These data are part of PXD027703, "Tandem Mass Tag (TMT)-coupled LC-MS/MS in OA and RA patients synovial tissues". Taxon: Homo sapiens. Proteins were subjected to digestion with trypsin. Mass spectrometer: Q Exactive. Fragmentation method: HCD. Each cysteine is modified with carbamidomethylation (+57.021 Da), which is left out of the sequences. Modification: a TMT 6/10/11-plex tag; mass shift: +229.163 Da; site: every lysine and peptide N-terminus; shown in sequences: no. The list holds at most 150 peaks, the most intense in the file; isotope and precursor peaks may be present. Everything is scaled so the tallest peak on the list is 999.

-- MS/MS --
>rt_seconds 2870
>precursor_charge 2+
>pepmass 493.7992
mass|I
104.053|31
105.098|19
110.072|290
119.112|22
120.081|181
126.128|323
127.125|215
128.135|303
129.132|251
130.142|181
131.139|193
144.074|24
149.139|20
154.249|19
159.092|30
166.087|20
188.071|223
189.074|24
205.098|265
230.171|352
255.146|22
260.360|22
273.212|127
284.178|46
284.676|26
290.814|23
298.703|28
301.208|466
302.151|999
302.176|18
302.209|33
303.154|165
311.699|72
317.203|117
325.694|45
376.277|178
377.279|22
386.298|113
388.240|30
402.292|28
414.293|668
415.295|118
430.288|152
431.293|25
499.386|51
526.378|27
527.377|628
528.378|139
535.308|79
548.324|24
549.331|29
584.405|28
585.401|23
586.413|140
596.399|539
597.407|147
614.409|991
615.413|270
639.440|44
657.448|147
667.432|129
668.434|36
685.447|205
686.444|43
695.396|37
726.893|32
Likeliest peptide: ALLSAPW 99%
Formula: C45[13C]4H76N9[15N]O11
Precursor mass error: +3.9 ppm
Cleavages seen: 6 of 6
Protein's organism: Homo sapiens
Residues whose order the peaks leave open: none
Marked peaks: 302.151 -> y2, 614.409 -> b4, 414.293 -> b2, 527.377 -> b3, 596.399 -> b4-H2O, 301.208 -> b1, 230.171 -> whole tag, 126.128 -> reporter, 128.135 -> reporter, 615.413 -> b4 iso1, 205.098 -> y1, 129.132 -> reporter, 127.125 -> reporter, 685.447 -> b5, 131.139 -> reporter, 130.142 -> reporter, 303.154 -> y2 iso1, 597.407 -> b4-H2O iso1, 657.448 -> a5, 586.413 -> a4, 528.378 -> b3 iso1, 667.432 -> b5-H2O, 273.212 -> a1, 415.295 -> b2 iso1, 386.298 -> a2, 499.386 -> a3, 668.434 -> b5-H2O iso1, 302.209 -> b1 iso1, 159.092 -> imm W